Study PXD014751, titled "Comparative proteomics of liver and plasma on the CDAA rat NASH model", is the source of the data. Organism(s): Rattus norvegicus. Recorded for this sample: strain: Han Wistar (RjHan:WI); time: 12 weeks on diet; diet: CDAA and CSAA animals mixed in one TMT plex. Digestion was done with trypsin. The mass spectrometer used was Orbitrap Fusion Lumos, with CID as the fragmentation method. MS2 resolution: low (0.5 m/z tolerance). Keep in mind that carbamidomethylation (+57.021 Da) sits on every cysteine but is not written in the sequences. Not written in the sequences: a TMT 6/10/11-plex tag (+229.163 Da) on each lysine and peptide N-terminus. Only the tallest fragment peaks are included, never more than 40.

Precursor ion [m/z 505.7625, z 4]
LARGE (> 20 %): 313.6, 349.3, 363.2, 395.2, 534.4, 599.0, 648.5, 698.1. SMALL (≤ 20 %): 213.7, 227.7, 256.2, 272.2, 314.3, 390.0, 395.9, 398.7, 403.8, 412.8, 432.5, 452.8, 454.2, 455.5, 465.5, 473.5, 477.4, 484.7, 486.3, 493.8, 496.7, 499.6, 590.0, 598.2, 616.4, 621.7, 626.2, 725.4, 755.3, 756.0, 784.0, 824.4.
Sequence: SHGDVVEYDCKPR
ID confidence: 99%
Other contenders: nothing close
PTMs: only the fixed ones | Formula: C81[13C]8H140N22[15N]2O27S | Monoisotopic mass: 2019.0250 Da | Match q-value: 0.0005 | Measured neutral mass: 2019.021 Da
Interpreted peaks: y2+ at 272.2, y4++ at 395.2, y5++ at 452.8, y6++ at 534.4, y7++ at 599.0, y8++ at 648.5, y9++ at 698.1, y10++ at 755.3, y11++ at 784.0, b2+ at 454.2, b2++ at 227.7, b3++ at 256.2, b4+ at 626.2, b4++ at 313.6, b5+ at 725.4, b5++ at 363.2, b6+ at 824.4, b6++ at 412.8, b7++ at 477.4, b9++ at 616.4, y7-H2O++ at 590.0, b6-H2O++ at 403.8